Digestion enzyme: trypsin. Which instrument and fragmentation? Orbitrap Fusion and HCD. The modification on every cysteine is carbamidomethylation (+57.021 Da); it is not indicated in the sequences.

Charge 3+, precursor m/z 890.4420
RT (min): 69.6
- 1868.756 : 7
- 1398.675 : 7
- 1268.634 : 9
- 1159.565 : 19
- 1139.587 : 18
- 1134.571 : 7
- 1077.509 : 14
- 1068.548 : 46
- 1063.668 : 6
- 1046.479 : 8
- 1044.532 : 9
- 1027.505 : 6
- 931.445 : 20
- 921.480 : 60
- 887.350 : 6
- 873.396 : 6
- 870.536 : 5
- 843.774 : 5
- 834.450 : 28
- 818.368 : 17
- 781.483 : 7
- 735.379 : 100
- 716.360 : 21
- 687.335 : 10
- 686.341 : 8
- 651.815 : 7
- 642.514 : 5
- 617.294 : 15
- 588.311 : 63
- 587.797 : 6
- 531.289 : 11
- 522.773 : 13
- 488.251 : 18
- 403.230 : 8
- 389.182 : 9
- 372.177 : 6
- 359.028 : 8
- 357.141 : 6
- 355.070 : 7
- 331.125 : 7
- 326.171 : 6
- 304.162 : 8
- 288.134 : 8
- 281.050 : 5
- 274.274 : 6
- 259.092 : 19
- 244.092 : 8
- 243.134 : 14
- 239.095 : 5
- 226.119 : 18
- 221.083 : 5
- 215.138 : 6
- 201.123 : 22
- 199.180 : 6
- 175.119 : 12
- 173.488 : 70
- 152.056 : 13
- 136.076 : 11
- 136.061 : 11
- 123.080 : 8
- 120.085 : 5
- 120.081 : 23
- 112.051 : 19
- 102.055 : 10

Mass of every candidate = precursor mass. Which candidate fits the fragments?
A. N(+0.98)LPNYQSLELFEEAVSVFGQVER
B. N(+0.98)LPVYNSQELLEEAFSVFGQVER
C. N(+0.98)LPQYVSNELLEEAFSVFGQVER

C, namely N(+0.98)LPQYVSNELLEEAFSVFGQVER.

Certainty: strong, 95%
Peak labels:
- 102.055: Imm-E
- 120.081: Imm-F
- 136.076: Imm-Y
- 175.119: y1
- 201.123: a2
- 215.138: int EL-CO
- 226.119: int PQ
- 243.134: int EL
- 244.092: int NE
- 259.092: int EE
- 304.162: y2
- 326.171: b3
- 331.125: int SNE
- 372.177: int LEE
- 389.182: int PQY
- 403.230: y3
- 488.251: int PQYV
- 531.289: y4
- 588.311: y5
- 617.294: b5
- 716.360: b6
- 735.379: y6
- 834.450: y7
- 921.480: y8
- 1046.479: b9
- 1068.548: y9
- 1139.587: y10
- 1159.565: b10
- 1268.634: y11